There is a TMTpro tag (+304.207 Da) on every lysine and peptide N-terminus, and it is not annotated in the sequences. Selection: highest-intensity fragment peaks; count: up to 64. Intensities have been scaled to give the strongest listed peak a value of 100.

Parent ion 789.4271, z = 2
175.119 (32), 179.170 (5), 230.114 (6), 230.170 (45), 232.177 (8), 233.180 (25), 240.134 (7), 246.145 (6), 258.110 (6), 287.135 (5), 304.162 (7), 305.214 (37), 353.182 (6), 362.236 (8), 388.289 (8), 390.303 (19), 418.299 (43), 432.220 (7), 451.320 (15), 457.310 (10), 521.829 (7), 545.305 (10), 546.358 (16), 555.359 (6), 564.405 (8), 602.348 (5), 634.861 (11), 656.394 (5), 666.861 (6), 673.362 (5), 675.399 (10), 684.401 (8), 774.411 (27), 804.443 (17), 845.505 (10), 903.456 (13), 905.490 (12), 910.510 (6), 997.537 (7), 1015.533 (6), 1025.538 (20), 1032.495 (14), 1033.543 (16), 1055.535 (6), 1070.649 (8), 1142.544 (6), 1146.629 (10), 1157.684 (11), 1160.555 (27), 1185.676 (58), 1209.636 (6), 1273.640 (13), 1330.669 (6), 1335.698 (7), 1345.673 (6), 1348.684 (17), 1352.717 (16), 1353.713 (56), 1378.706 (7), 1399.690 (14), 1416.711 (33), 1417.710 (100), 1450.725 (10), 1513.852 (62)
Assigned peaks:
175.119,y1
304.162,y2
432.220,y3
545.305,y4
673.362,y5
774.411,y6
903.456,y7
1032.495,y8
1160.555,y9
418.299,b1
546.358,b2
675.399,b3
804.443,b4
905.490,b5
1033.543,b6
1146.629,b7
287.135,y2-NH3
1142.544,y9-H2O
1015.533,b6-H2O
390.303,a1
305.214,whole tag
Sequences that fit:
1. LQEETQLQER: 99%
Mods: only the fixed ones; Formula: C60[13C]7H113N17[15N]2O24; Error: +1.0 ppm; Cleavages seen: 9 of 9; Protein: Transmembrane and coiled-coil domain-containing protein 6 (Tmco6, Q8BQX5); Location: 473-482; Protein's organism: Mus musculus; Observed mass: 1576.840 Da

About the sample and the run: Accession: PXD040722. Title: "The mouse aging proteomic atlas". The sample analysed here came from Mus musculus. Experimental condition: strain: C57BL/6J; genotype: wild type; mixed in run: ages 6, 15, 24 and 30 months. Digestion: trypsin. Data acquired on Orbitrap Fusion Lumos.